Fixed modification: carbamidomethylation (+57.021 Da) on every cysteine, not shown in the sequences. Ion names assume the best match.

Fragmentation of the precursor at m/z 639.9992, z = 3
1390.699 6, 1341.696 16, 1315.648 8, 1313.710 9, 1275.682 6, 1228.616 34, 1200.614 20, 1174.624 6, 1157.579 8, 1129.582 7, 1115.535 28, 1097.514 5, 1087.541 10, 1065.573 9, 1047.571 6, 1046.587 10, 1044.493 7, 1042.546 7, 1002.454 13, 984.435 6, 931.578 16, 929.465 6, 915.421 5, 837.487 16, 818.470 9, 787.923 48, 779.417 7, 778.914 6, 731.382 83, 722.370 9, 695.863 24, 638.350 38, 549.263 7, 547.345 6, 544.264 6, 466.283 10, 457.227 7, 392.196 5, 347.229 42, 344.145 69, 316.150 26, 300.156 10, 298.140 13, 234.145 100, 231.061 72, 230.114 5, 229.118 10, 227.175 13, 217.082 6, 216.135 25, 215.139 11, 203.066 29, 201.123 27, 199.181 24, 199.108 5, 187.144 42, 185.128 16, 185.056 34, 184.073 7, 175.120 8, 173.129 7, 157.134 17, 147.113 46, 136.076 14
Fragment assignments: y1+ (147.113), internal-LA-CO (157.134), internal-SI-CO (173.129), internal-LA (185.128), internal-IL-CO (199.181), internal-SI (201.123), a2+ (203.066), y2-H2O+ (216.135), internal-DT (217.082), internal-IL (227.175), internal-DI (229.118), internal-TQ (230.114), b2+ (231.061), y2+ (234.145), internal-LAD (300.156), a3+ (316.150), b3+ (344.145), y3+ (347.229), b4+ (457.227), y8++ (466.283), y5+ (547.345), y11++ (638.350), y12++ (695.863), y13-H2O++ (722.370), y13++ (731.382), y14-H2O++ (778.914), y14-NH3++ (779.417), y14++ (787.923), y7+ (818.470), y9+ (1046.587), y11+ (1275.682)
Suggested sequence: DDILADTQDIRDSILSK, firm, 99%
Modifications: none | Chemical formula: C80H136N22O32 | Calculated mass: 1916.9691 Da | Share of listed intensity explained: 67%

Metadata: The study's record names Caenorhabditis elegans and Homo sapiens. Protease for the digest: trypsin. The measurements used Q Exactive HF as the mass spectrometer and HCD for fragmentation.